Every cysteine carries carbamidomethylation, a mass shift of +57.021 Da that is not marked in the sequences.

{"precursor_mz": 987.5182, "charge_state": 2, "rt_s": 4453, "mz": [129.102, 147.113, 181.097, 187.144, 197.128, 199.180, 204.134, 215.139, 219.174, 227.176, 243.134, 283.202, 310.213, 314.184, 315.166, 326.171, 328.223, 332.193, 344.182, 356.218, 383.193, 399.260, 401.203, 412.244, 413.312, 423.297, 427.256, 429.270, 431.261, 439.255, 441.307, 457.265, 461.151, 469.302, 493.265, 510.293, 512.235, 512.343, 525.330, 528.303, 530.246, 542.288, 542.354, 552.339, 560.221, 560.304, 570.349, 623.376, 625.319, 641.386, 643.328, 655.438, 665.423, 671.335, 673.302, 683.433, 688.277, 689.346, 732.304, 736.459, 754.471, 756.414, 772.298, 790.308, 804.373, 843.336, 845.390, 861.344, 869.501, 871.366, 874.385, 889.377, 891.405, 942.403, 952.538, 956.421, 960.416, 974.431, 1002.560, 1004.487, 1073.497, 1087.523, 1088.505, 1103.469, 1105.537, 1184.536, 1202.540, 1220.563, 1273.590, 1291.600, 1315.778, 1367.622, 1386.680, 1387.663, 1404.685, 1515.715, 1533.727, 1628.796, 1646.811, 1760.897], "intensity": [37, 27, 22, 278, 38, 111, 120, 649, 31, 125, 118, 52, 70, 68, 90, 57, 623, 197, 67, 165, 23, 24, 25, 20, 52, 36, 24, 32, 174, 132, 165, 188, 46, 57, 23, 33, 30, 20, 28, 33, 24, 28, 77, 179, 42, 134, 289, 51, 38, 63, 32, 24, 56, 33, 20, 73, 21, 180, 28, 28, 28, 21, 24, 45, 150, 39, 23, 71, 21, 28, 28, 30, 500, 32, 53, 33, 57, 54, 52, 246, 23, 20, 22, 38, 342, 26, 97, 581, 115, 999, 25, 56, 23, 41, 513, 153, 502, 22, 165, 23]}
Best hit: TLLIEIADTLSDEEVQGK (secure)
Matched intensity: 82%; Observed mass: 1973.022 Da; Order not shown by the fragments: T1-L2
What each peak is:
129.102  y1-H2O
147.113  y1
187.144  a2
197.128  b2-H2O
199.180  int. LL-CO
204.134  y2
215.139  b2
227.176  int. LL
243.134  int. IE
310.213  b3-H2O
314.184  y3-H2O
315.166  y3-NH3
328.223  b3
332.193  y3
356.218  int. LIE
401.203  int. IADT
413.312  a4
423.297  b4-H2O
427.256  int. IEIA
431.261  y4
441.307  b4
461.151  int. SDEE
469.302  int. LLIE
542.288  y5-H2O
542.354  a5
552.339  b5-H2O
560.304  y5
570.349  b5
655.438  a6
665.423  b6-H2O
671.335  y6-H2O
683.433  b6
689.346  y6
736.459  b7-H2O
754.471  b7
804.373  y7
869.501  b8
874.385  y8-NH3
891.405  y8
952.538  b9-H2O
1004.487  y9
1087.523  y10-H2O
1088.505  y10-NH3
1105.537  y10
1220.563  y11
1273.590  y12-H2O
1291.600  y12
1386.680  y13-H2O
1387.663  y13-NH3
1404.685  y13
1515.715  y14-H2O
1533.727  y14
1628.796  y15-H2O
1646.811  y15

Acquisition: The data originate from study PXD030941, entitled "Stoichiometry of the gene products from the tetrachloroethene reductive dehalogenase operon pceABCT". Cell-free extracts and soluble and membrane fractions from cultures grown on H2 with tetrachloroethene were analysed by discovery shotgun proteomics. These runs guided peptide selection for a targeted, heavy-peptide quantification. Digestion protease: trypsin. Acquisition was done on Orbitrap Exploris 480.